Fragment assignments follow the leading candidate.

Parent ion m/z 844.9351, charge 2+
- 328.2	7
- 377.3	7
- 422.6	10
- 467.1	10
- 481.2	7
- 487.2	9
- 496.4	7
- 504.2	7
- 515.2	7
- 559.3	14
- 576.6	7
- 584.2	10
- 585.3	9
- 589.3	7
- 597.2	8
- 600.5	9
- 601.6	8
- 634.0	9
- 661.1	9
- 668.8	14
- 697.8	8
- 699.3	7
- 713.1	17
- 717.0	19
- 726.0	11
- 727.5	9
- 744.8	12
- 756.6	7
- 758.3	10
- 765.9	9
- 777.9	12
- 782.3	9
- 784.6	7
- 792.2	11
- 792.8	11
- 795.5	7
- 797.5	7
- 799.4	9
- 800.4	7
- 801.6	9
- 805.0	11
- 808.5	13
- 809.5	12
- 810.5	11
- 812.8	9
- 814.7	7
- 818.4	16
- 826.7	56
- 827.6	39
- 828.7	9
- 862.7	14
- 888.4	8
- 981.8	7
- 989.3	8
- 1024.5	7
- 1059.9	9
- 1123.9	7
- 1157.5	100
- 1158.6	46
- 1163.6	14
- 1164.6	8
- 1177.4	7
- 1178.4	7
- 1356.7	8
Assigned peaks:
y3 +TEK: 377.3
y7: 818.4
y10 +PLE: 1157.5
y6-H2O: 699.3
a5: 504.2
y10 isotope: 1158.6
Leading candidate: TESDVPLETLNITEK
Posterior probability: 90%
PTMs: none
Molecular formula: C72H121N17O29
Mass error: +2.4 ppm
Matched intensity: 23%
Cleavages seen: 3 of 14
From protein: Protein strawberry notch (sno, A8JUV0)
Location: 1167-1181
Protein's organism: Drosophila melanogaster

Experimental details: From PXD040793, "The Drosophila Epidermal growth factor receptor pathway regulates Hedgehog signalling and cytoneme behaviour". Material from Drosophila melanogaster was analysed. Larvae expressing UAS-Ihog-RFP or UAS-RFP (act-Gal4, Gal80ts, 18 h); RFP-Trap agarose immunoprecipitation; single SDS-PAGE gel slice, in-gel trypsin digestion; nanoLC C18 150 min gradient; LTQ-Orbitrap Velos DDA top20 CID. Conditions of this sample: material: whole larvae; genotype: act-Gal4, Gal80ts > UAS-RFP; treatment: RFP-Trap pull-down of RFP alone (control); time: 18 h transgene expression; extract: RFP-Trap immunoprecipitate. For digestion, trypsin was used. Mass spectrometer: LTQ Orbitrap Velos. Fragmentation method: CID. Fragment masses are of low resolution, good to about 0.5 m/z.